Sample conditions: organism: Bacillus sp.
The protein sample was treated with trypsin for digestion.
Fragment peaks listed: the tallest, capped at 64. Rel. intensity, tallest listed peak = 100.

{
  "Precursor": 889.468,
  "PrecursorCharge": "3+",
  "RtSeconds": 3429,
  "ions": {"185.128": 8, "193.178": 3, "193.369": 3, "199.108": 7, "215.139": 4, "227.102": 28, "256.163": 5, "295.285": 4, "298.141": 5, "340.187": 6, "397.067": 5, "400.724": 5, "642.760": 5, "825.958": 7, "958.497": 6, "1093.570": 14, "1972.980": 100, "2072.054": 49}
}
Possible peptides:
- ALAPEIVGEEHYAVAREVQSTLQR, probability 60%
- none of these, probability 40%
Precursor neutral mass: 2665.382 Da
What each peak is: [(185.128, "b2"), (199.108, "internal-PE-CO"), (215.139, "internal-TL"), (227.102, "internal-PE"), (256.163, "b3"), (298.141, "internal-APE"), (340.187, "internal-PEI"), (1972.980, "y17"), (2072.054, "y18")]